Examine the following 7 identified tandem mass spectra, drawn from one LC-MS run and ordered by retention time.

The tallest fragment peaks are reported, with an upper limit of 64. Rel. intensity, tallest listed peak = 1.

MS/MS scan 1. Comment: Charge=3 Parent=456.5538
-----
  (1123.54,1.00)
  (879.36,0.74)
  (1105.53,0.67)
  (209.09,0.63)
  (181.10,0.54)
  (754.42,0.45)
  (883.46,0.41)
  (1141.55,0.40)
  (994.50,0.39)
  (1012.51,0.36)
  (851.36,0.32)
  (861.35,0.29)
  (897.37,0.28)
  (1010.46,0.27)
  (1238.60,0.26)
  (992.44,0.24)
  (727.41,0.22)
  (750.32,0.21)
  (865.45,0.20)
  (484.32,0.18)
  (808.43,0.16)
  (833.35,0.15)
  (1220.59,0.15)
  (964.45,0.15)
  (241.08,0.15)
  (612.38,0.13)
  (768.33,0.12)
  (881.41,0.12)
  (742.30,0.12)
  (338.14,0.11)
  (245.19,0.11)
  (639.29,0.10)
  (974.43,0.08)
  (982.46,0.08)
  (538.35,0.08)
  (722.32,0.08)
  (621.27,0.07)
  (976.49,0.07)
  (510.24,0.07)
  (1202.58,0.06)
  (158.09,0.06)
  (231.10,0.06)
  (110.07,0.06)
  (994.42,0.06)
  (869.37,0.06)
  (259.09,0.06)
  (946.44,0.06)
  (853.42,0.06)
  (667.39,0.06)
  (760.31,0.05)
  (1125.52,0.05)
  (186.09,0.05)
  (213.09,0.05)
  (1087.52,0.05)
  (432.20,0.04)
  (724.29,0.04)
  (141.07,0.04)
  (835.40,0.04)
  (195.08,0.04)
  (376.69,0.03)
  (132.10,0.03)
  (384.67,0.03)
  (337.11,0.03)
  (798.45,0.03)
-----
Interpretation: EPEEESERHIL
Reliability: 99%
Chemical formula: C57H90N16O23
Error: +2.3 ppm
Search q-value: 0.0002
Assignments:
| m/z | ion |
|---|---|
| 110.07 | immonium H |
| 132.10 | y1 |
| 209.09 | b2-H2O |
| 231.10 | int(EE-CO) |
| 241.08 | int(EE-H2O) |
| 245.19 | y2 |
| 259.09 | int(EE) |
| 338.14 | b3-H2O |
| 510.24 | int(SERH) |
| 538.35 | y4 |
| 667.39 | y5 |
| 754.42 | y6 |
| 865.45 | y7-H2O |
| 883.46 | y7 |
| 994.50 | y8-H2O |
| 1012.51 | y8 |
| 1123.54 | y9-H2O |
| 1141.55 | y9 |
| 1220.59 | y10-H2O |
| 1238.60 | y10 |

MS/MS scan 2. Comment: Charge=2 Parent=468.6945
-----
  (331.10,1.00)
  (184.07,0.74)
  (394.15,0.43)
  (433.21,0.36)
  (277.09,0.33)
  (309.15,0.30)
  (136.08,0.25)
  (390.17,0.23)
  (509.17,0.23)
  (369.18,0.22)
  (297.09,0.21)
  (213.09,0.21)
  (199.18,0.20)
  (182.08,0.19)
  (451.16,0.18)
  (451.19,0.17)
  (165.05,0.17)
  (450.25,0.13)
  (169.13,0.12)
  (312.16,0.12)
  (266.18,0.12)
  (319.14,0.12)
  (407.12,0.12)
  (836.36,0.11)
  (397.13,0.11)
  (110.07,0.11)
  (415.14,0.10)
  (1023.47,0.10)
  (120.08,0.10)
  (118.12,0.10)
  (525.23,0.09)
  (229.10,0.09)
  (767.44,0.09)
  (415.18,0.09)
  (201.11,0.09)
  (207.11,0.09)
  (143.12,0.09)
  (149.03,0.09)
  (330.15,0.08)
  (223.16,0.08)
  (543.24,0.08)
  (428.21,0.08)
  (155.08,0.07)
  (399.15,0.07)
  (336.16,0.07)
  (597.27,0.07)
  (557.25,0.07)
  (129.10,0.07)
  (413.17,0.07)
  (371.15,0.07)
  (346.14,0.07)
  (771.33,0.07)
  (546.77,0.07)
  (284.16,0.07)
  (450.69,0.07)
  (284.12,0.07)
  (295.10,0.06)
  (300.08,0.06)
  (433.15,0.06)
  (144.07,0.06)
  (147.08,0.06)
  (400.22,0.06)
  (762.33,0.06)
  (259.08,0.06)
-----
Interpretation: SSGPVDPMM(+15.99)
Reliability: 85%
Next best: SSGPVDPM(+15.99)M (prob. 5%)
The peaks do not settle the modification site.
Chemical formula: C37H61N9O15S2
Error: +1.7 ppm
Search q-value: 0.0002
Assignments (first sequence):
| m/z | ion |
|---|---|
| 147.08 | a2 |
| 297.09 | y2 |
| 330.15 | y3-CH4SO |
| 394.15 | y3 |
| 400.22 | a5 |
| 428.21 | b5 |
| 509.17 | y4 |
| 525.23 | b6-H2O |
| 543.24 | b6 |
| 771.33 | b8 |

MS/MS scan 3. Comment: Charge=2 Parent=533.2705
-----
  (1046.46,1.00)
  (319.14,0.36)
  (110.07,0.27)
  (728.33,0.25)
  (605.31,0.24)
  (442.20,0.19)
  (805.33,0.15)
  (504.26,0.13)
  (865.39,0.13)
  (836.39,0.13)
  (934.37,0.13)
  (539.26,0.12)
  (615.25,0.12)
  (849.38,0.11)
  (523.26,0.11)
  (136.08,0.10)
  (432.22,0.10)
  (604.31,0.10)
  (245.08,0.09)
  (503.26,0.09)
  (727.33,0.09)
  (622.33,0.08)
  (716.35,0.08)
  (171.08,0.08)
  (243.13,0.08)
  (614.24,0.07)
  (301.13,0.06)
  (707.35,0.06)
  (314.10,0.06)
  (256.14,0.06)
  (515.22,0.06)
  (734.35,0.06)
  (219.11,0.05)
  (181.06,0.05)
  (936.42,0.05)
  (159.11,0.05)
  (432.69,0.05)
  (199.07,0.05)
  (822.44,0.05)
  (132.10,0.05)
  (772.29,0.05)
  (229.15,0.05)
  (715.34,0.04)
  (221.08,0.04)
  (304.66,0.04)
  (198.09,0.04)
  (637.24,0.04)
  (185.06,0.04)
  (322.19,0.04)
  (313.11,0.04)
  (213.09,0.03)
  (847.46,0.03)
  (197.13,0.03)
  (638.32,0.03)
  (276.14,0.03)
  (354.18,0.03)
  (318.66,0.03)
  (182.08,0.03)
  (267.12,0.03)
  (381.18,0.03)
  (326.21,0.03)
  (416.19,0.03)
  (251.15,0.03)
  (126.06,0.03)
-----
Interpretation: QDSLVGQRY
Reliability: 90%
Chemical formula: C45H72N14O16
Error: +1.3 ppm
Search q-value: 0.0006
Assignments:
| m/z | ion |
|---|---|
| 136.08 | immonium Y |
| 182.08 | y1 |
| 313.11 | b3-H2O |
| 314.10 | b3-NH3 |
| 523.26 | y4 |
| 605.31 | y5-NH3 |
| 622.33 | y5 |
| 822.44 | y7 |

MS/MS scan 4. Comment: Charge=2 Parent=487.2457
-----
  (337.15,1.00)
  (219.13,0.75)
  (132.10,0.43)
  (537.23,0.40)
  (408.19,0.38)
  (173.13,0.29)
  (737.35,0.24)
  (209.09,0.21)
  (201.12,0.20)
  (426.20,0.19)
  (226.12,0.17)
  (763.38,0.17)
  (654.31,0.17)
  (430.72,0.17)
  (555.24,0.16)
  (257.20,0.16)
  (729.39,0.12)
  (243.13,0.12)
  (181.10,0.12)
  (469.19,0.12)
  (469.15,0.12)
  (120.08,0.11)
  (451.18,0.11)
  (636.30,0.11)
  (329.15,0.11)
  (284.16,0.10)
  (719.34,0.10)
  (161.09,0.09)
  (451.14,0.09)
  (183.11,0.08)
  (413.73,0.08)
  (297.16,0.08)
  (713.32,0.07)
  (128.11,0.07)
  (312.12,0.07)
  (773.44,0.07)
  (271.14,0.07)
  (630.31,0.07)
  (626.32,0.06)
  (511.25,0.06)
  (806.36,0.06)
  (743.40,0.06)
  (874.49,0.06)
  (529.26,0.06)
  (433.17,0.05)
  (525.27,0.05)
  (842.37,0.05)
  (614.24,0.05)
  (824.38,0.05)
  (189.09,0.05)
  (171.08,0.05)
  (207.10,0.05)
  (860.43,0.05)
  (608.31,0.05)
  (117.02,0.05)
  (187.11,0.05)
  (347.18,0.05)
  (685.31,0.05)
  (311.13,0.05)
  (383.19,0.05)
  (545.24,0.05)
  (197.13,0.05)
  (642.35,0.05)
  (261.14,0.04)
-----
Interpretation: EPQAEVTSL
Reliability: 99%
Chemical formula: C41H68N10O17
Error: +0.5 ppm
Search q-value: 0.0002
Assignments:
| m/z | ion |
|---|---|
| 132.10 | y1 |
| 161.09 | int(TS-CO) |
| 171.08 | int(TS-H2O) |
| 189.09 | int(TS) |
| 201.12 | y2-H2O |
| 209.09 | b2-H2O |
| 219.13 | y2 |
| 226.12 | int(PQ) |
| 297.16 | int(PQA) |
| 311.13 | int(QAE-H2O) |
| 329.15 | int(QAE) |
| 337.15 | b3-H2O |
| 408.19 | b4-H2O |
| 426.20 | b4 |
| 525.27 | int(PQAEV) |
| 537.23 | b5-H2O |
| 555.24 | b5 |
| 626.32 | a6 |
| 636.30 | b6-H2O |
| 654.31 | b6 |
| 729.39 | y7-H2O |
| 737.35 | b7-H2O |
| 824.38 | b8-H2O |

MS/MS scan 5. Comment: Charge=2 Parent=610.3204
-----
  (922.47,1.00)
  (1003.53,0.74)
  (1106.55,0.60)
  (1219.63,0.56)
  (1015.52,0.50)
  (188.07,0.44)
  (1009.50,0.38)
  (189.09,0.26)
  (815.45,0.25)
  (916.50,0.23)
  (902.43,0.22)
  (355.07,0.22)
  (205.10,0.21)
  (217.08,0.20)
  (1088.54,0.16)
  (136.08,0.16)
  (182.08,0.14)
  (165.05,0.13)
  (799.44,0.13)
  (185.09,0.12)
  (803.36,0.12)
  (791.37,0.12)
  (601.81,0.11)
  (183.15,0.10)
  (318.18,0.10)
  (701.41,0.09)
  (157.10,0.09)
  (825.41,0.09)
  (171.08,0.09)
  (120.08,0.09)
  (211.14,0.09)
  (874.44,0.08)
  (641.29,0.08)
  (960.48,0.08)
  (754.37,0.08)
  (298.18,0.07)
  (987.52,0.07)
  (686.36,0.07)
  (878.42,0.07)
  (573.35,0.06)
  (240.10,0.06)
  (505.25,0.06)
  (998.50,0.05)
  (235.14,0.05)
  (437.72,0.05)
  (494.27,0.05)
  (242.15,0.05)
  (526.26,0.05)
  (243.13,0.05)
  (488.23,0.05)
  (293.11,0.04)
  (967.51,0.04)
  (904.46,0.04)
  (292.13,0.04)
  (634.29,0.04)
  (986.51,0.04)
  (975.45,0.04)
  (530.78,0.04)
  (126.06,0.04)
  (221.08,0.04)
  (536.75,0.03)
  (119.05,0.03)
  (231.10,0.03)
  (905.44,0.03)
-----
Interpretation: LPSPAIDHEQL
Reliability: 99%
Chemical formula: C54H86N14O18
Error: +1.5 ppm
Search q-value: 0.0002
Assignments:
| m/z | ion |
|---|---|
| 183.15 | a2 |
| 211.14 | b2 |
| 242.15 | y2-H2O |
| 243.13 | y2-NH3 |
| 298.18 | b3 |
| 505.25 | y9++ |
| 526.26 | y4 |
| 641.29 | y5 |
| 754.37 | y6 |
| 825.41 | y7 |
| 904.46 | y8-H2O |
| 905.44 | y8-NH3 |
| 922.47 | y8 |
| 960.48 | b9 |
| 1009.50 | y9 |
| 1088.54 | b10 |
| 1106.55 | y10 |
| 1219.63 | precursor |
Likely co-fragmented peptide: SESTNQRVLW, 2+, precursor 610.31. Ions: y1 205.10, b2 217.08, y2 318.18, y4 573.35, y5 701.41, b7 803.36, y6 815.45, b8 902.43, y7 916.50, y8 1003.53, b9 1015.52

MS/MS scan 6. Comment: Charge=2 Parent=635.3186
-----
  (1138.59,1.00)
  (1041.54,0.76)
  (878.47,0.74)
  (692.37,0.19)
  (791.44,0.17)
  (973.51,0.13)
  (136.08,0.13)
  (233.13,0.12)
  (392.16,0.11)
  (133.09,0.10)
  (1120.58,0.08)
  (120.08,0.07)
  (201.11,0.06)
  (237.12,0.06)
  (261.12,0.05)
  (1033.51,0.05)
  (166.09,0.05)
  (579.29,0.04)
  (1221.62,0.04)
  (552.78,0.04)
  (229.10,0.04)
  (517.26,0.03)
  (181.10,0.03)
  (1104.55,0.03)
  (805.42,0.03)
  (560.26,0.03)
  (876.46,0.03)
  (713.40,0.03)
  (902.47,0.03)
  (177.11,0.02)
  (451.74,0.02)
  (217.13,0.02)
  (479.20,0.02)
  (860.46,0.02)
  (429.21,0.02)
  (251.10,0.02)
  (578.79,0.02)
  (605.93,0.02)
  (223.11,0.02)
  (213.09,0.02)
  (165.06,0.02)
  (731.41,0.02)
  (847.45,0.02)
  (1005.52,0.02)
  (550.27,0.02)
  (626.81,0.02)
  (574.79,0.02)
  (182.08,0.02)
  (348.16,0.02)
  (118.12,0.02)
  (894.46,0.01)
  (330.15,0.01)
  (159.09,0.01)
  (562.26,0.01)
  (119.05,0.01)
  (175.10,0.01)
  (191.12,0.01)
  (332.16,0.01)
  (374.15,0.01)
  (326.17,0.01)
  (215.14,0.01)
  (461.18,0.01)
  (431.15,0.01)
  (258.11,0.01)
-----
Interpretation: MPYSVIRGEAF
Reliability: 99%
Chemical formula: C58H88N14O16S
Error: +0.2 ppm
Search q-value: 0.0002
Assignments:
| m/z | ion |
|---|---|
| 120.08 | immonium F |
| 136.08 | immonium Y |
| 166.09 | y1 |
| 201.11 | a2 |
| 223.11 | int(YS-CO) |
| 229.10 | b2 |
| 233.13 | int(PY-CO) |
| 237.12 | y2 |
| 251.10 | int(YS) |
| 258.11 | int(GEA) |
| 261.12 | int(PY) |
| 348.16 | y3-H2O |
| 374.15 | b3-H2O |
| 392.16 | b3 |
| 461.18 | b4-H2O |
| 479.20 | b4 |
| 517.26 | b9++ |
| 552.78 | b10++ |
| 560.26 | b5-H2O |
| 562.26 | y5-NH3 |
| 579.29 | y5 |
| 626.81 | precursor-NH3++ |
| 692.37 | y6 |
| 791.44 | y7 |
| 847.45 | b7 |
| 860.46 | y8-H2O |
| 878.47 | y8 |
| 1005.52 | a9 |
| 1033.51 | b9 |
| 1041.54 | y9 |
| 1104.55 | b10 |
| 1120.58 | y10-H2O |
| 1138.59 | y10 |

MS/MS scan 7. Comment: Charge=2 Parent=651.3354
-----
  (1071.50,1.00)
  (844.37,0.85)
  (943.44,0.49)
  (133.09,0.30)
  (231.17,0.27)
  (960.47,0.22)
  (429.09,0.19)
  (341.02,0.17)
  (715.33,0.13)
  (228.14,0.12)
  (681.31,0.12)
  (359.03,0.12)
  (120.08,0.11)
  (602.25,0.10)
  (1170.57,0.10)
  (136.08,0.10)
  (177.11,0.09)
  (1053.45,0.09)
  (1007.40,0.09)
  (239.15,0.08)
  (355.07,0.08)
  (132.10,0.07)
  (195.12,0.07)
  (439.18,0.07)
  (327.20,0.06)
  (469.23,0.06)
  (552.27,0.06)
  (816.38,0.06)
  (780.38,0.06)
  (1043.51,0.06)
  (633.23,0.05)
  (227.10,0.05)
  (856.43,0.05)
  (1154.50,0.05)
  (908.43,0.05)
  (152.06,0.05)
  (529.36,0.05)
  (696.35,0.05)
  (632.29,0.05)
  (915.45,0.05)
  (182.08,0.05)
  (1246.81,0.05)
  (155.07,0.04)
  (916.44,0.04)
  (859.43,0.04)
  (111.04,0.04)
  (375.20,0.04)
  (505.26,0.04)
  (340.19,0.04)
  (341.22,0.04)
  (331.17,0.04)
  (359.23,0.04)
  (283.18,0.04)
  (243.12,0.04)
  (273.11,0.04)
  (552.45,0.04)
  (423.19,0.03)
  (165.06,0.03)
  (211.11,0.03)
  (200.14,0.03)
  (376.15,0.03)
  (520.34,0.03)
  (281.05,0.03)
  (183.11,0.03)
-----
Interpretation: YPDPELEVQVL
Reliability: 99%
Chemical formula: C60H92N12O20
Error: +0.9 ppm
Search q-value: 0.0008
Assignments:
| m/z | ion |
|---|---|
| 132.10 | y1 |
| 136.08 | immonium Y |
| 200.14 | int(VQ-CO) |
| 227.10 | int(PE) |
| 228.14 | int(VQ) |
| 231.17 | y2 |
| 327.20 | int(VQV) |
| 340.19 | int(PEL) |
| 341.22 | y3-H2O |
| 359.23 | y3 |
| 376.15 | b3 |
| 439.18 | int(PDPE) |
| 469.23 | int(PELE) |
| 552.27 | int(PDPEL) |
| 602.25 | b5 |
| 681.31 | int(PDPELE) |
| 696.35 | int(PELEVQ) |
| 715.33 | b6 |
| 816.38 | a7 |
| 844.37 | b7 |
| 915.45 | a8 |
| 943.44 | b8 |
| 1043.51 | a9 |
| 1071.50 | b9 |
| 1170.57 | b10 |

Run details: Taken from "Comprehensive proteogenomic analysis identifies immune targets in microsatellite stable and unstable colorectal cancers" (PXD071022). Species: Homo sapiens. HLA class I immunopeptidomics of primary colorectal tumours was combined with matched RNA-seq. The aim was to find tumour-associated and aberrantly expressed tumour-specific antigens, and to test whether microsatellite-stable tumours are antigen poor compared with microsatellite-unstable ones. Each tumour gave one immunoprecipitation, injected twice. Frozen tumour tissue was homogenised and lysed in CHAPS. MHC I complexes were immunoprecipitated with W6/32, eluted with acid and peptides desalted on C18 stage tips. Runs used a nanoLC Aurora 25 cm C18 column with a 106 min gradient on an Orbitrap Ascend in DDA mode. Recorded for this sample: material: primary tumor tissue (rectum); clinical group: rectum adenocarcinoma; extract: HLA class I peptides (W6/32 immunoprecipitation). The analysis was done without digesting the sample with a protease. Acquired on Orbitrap Ascend.